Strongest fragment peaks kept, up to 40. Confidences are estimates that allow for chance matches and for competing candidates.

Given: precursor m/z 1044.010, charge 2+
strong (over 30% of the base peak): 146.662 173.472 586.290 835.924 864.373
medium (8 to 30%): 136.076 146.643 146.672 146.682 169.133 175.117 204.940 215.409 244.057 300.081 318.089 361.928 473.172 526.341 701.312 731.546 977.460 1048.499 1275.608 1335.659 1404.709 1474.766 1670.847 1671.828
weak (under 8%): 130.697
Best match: DDSVPVAQNLAIYDGPEQR [firm, 99%]
Mods: none
Intensity explained: 41%
Bonds covered: 9 of 18
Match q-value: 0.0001
Protein: Electron transfer flavoprotein-ubiquinone oxidoreductase (ROHU_029510, A0A498LWE7)
Protein's organism: Labeo rohita
Order not fixed by the main ion series: D1-S3, P5-Q8, N9-L10, G15-Q18
Marked peaks: y1 +R at 175.117 | y5 at 586.290 | y6 +D at 701.312 | y7 +Y at 864.373 | y8 +I at 977.460 | y9 +A at 1048.499 | y11 +NL at 1275.608 | y15 at 1670.847 | y15++ at 835.924 | b3 +DDS at 318.089 | b3-H2O at 300.081 | imm Y at 136.076

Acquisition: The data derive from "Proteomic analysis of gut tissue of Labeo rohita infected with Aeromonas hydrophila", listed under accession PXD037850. The biological material was derived from Labeo rohita. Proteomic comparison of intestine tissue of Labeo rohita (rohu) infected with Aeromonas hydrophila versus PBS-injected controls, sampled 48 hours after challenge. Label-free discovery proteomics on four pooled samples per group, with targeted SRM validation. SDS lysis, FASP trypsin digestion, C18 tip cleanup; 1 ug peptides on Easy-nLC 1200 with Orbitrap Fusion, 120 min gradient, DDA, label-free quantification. Sample details: material: intestine tissue; treatment: vehicle (PBS injection); time: 48 hours post infection. Enzymatic digestion was performed using trypsin. These are HCD spectra acquired on Orbitrap Fusion.